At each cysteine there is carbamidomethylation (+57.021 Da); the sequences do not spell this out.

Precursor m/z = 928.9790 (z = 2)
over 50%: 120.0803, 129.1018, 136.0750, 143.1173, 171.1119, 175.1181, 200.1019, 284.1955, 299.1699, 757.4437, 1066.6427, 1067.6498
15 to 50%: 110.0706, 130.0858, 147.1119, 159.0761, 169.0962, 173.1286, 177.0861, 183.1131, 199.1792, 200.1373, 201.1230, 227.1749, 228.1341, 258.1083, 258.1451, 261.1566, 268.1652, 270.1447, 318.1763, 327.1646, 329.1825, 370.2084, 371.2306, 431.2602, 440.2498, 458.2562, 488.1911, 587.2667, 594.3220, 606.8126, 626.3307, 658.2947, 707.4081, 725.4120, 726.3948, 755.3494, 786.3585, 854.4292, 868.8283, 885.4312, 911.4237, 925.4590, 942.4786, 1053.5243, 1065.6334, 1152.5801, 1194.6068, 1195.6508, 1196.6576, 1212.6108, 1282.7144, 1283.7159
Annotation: y2 (177.0861), b2 (171.1119), b3 (284.1955), b4 (371.2306), b5 (458.2562), b8 (725.4120), b12 (1212.6108), y2-H2O (159.0761), y4-H2O (329.1825), y9-NH3 (885.4312), b5-H2O (440.2498), b8-H2O (707.4081), b12-H2O (1194.6068), a2 (143.1173), int VAS (258.1451), int PAV (268.1652), int VAQ (299.1699), int AQVA (370.2084)
First choice: AVLSSPAVTEQEVAQVASA (probable, 90%)
Modified residues: none
Bond coverage: 7 of 18
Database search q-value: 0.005
Organism: Homo sapiens
Measured neutral mass: 1855.943 Da
Specificity: one end was not made by the enzyme

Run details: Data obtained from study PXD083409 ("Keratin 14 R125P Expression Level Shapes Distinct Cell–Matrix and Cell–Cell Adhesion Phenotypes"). Source species: Homo sapiens. The sample: material: integrin adhesion complexes from keratinocytes; time: 72 h culture; extract: DTBP-crosslinked integrin adhesion complex isolation, in-gel trypsin digestion. Digest: trypsin. Instrument of acquisition: Q Exactive HF.